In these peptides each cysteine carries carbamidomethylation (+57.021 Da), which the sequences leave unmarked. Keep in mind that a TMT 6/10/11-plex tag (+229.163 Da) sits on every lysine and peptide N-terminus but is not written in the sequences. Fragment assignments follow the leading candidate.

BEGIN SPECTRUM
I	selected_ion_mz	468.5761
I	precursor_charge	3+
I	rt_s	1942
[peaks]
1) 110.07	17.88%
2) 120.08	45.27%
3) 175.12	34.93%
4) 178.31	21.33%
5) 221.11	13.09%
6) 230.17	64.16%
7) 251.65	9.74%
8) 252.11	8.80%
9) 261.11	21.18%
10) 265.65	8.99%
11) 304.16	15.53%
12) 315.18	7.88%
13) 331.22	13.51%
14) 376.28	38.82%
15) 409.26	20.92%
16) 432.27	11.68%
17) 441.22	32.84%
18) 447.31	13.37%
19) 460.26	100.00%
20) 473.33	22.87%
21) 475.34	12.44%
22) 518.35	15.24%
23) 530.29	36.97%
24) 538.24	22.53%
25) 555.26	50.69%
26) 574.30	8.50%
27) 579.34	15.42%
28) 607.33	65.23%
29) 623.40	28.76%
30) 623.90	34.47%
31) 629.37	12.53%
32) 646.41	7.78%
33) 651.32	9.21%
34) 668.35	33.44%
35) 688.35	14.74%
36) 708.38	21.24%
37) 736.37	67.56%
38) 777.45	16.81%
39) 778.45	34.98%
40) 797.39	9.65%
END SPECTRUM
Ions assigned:
immonium H	110.07
immonium F	120.08
y1	175.12
y3^2	221.11
whole tag	230.17
internal NH	252.11
y2	304.16
b1	331.22
a2	432.27
y3	441.22
b2	460.26
y4-NH3	538.24
y4	555.26
a3	579.34
b3	607.33
y5-NH3	651.32
y5	668.35
a4	708.38
b4	736.37
y6	797.39
Putative IDs:
  TEFELNHER 99%
Mods: only the fixed ones
Formula: C58[13C]4H95N16[15N]O20
Monoisotopic mass: 1402.7044 Da
Explained intensity: 63%
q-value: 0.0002
Neutral mass: 1402.706 Da
Residues the ladder does not order: none

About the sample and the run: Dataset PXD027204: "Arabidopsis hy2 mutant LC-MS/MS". Sample source (organism): Arabidopsis thaliana. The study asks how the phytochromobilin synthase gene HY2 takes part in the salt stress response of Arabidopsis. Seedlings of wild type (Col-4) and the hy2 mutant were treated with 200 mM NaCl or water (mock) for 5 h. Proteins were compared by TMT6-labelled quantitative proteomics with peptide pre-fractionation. Sample conditions: strain: Col-4; material: seedlings; genotype: wild type; medium: half-strength Murashige and Skoog, 1% sucrose, agar; fraction: 5. Proteins were proteolysed with trypsin. How were the spectra acquired? On Orbitrap Fusion Lumos, using HCD.